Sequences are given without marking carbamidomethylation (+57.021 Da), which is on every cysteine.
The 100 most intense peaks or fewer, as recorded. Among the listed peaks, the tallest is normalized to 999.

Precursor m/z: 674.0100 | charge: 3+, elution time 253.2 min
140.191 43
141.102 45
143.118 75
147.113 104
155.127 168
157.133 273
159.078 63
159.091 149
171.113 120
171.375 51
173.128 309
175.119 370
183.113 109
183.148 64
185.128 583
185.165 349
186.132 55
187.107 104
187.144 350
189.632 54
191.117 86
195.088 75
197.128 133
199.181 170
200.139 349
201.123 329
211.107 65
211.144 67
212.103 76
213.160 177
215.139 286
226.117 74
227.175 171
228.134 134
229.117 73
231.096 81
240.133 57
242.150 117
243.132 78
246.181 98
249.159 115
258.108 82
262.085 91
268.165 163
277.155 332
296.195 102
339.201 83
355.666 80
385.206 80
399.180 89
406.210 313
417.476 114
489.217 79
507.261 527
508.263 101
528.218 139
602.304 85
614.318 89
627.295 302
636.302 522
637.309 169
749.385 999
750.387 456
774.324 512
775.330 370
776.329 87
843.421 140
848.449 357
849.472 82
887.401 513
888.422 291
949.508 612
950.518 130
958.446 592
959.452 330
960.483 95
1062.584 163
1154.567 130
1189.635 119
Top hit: NFHEVM[+15.9949]LALTVLETCVK
Estimated confidence: 0.99
Alternatives: none found
Mods: oxidation on M6; Mass error: -4.3 ppm; Protein: Target of Myb1 membrane trafficking protein (TOM1, O60784)
Assigned peaks: 147.113 y1, 157.133 internal-LA-CO, 173.128 internal-TV-CO, 183.113 internal-TV-H2O, 185.128 internal-LA, 185.165 internal-VL-CO, 186.132 internal-LA isotope, 187.144 internal-LT-CO, 197.128 internal-LT-H2O, 201.123 internal-TV, 211.107 internal-EV-H2O, 213.160 internal-VL, 215.139 internal-LT, 229.117 internal-EV, 231.096 internal-ET, 243.132 internal-LE, 246.181 y2, 262.085 internal-TC, 399.180 b3, 406.210 y3, 507.261 y4, 508.263 y4 isotope, 528.218 b4, 627.295 b5, 636.302 y5, 637.309 y5 isotope, 749.385 y6, 750.387 y6 isotope, 774.324 b6, 775.330 b6 isotope, 776.329 b6 2nd isotope, 848.449 y7, 887.401 b7, 949.508 y8, 950.518 y8 isotope, 958.446 b8, 959.452 b8 isotope, 1062.584 y9, 1154.567 b10-H2O

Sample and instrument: The material is from Homo sapiens. Recorded for this sample: material: eutopic endometrial stromal cells; clinical group: control (no endometriosis); method: SILAC spike-in standard, Q Exactive LC-MS/MS. Digestion enzyme: trypsin. Precursor fragmentation: HCD.